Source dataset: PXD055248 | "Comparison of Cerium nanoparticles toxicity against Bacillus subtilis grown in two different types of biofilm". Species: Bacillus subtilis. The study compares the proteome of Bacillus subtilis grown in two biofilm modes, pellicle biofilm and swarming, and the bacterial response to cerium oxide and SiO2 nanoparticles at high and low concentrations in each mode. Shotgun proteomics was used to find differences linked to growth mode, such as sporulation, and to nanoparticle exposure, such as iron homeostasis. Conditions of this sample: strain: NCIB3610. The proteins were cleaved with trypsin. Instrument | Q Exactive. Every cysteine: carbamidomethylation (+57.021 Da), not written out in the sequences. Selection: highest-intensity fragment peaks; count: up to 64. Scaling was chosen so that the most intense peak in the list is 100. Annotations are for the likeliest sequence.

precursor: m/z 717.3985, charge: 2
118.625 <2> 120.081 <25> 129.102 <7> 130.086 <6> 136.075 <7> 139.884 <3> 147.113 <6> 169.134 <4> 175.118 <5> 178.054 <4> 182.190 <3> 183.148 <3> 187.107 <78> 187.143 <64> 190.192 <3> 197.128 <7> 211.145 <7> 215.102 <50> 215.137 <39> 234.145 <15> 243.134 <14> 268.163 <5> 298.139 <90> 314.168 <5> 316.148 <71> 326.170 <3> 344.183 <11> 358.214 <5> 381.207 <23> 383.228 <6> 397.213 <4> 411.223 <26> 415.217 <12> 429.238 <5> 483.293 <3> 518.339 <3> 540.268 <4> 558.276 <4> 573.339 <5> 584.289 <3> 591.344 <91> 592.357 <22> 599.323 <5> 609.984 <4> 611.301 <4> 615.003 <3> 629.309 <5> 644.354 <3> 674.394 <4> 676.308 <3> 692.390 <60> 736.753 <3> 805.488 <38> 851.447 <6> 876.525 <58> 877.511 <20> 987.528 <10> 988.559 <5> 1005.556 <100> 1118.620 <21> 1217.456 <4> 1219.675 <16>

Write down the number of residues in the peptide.
Its length is 13 residues.

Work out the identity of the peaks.
Imm-F at 120.081 | y1-H2O at 129.102 | y1-NH3 at 130.086 | y1 at 147.113 | PL-CO internal at 183.148 | a2 at 187.107 | TI-CO internal at 187.143 | TI-H2O internal at 197.128 | PL internal at 211.145 | b2 at 215.102 | TI internal at 215.137 | y2 at 234.145 | IE internal at 243.134 | b3-H2O at 298.139 | IEA internal at 314.168 | b3 at 316.148 | TIE-H2O internal at 326.170 | TIE internal at 344.183 | PLF internal at 358.214 | y3 at 381.207 | AITP internal at 383.228 | b4-H2O at 411.223 | TIEA internal at 415.217 | b4 at 429.238 | b5-H2O at 540.268 | b5 at 558.276 | y5-H2O at 573.339 | y5 at 591.344 | b6-H2O at 611.301 | b6 at 629.309 | y6-H2O at 674.394 | y6 at 692.390 | y7 at 805.488 | y8 at 876.525 | y9 at 1005.556 | y11 at 1219.675

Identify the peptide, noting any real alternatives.
DVTIEAITPLFSK
How sure: very strong

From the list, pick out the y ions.
y1, y2, y3, y5, y6, y7, y8, y9 and y11.